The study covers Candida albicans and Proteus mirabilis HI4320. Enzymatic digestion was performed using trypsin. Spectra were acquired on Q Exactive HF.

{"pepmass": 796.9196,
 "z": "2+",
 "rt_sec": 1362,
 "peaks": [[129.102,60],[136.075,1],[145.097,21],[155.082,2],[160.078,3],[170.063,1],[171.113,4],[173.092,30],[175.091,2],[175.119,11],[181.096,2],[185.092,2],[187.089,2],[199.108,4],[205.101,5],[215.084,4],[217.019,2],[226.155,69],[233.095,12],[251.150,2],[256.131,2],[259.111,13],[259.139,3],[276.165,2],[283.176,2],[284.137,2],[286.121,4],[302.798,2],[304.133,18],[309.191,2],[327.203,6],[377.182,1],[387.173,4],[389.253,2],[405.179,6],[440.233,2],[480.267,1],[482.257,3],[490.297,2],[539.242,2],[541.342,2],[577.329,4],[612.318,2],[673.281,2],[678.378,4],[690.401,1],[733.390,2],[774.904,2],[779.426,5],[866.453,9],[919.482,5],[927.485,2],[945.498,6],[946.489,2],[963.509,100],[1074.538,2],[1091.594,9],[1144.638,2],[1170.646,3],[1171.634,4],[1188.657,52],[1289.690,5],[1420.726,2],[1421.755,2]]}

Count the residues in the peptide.
Its length is 15 residues.

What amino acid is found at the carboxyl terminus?
It is arginine (R).

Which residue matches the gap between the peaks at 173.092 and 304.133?
The peaks are 131.041 apart, matching methionine (M) with residue mass 131.040.

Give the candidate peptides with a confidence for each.
1) TAMTPKPSTTSTITR (0.99)

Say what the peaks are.
145.097  a(2)
155.082  b(2)-H2O
171.113  internal TP-CO
173.092  b(2)
175.119  y(1)
181.096  internal TP-H2O
185.092  internal PS
199.108  internal TP
205.101  internal MT-CO
215.084  internal MT-H2O
226.155  internal PK
233.095  internal MT
259.139  y(2)-NH3
276.165  y(2)
286.121  b(3)-H2O
304.133  b(3)
309.191  internal TPK-H2O
327.203  internal TPK
377.182  a(4)
387.173  b(4)-H2O
389.253  y(3)
405.179  b(4)
482.257  y(9)^2+
490.297  y(4)
577.329  y(5)
612.318  b(6)-H2O
678.378  y(6)
779.426  y(7)
866.453  y(8)
945.498  y(9)-H2O
946.489  y(9)-NH3
963.509  y(9)
1091.594  y(10)
1170.646  y(11)-H2O
1171.634  y(11)-NH3
1188.657  y(11)
1289.690  y(12)

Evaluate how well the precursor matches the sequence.
The m/z calculates to 796.9193, so the error is +0.4 ppm.

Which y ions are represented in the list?
y1, y2, y3, y4, y5, y6, y7, y8, y9, y10, y11 and y12.

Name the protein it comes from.
Lipoprotein (PMI2350, B4EW38, Proteus mirabilis), residues 193 to 207.